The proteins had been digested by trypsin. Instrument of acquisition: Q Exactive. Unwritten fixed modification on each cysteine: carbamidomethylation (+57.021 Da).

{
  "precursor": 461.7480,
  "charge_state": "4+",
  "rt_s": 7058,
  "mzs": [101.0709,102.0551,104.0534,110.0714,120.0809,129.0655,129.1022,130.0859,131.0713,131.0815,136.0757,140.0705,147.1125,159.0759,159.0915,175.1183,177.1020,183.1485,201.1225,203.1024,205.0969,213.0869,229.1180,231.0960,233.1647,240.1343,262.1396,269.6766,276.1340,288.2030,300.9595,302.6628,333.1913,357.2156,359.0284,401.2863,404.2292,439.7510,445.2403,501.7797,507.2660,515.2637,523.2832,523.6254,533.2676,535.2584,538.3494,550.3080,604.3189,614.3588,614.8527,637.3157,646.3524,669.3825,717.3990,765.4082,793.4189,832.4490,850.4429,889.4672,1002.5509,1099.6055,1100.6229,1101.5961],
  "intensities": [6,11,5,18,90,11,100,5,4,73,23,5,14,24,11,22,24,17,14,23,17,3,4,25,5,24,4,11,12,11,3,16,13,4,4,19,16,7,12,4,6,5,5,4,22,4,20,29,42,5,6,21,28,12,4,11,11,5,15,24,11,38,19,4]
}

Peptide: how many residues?
Number of residues: 16.

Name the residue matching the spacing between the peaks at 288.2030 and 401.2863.
The step is 113.0833; leucine or isoleucine (L/I) has residue mass 113.0841 and matches it.

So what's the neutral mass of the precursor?
Evaluating 4 × (m/z − 1.00728) gives 1842.963 Da.

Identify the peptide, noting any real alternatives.
SATEVEKPLGYMHLLR 99%

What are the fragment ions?
175.1183 = y1; 288.2030 = y2; 401.2863 = y3; 538.3494 = y4; 269.6766 = y4^2; 669.3825 = y5; 832.4490 = y6; 889.4672 = y7; 445.2403 = y7^2; 1002.5509 = y8; 501.7797 = y8^2; 1099.6055 = y9; 550.3080 = y9^2; 614.3588 = y10^2; 159.0759 = b2; 131.0815 = a2; 357.2156 = int VEK; 102.0551 = immonium E; 104.0534 = immonium M; 110.0714 = immonium H; 136.0757 = immonium Y

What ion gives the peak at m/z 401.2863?
That's y3 at m/z 401.2863, in other words the last 3 residues (LLR), charge 1+.

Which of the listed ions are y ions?
y1, y2, y3, y4, y5, y6, y7, y8, y9 and y10.

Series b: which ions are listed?
b2.

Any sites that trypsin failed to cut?
It has none.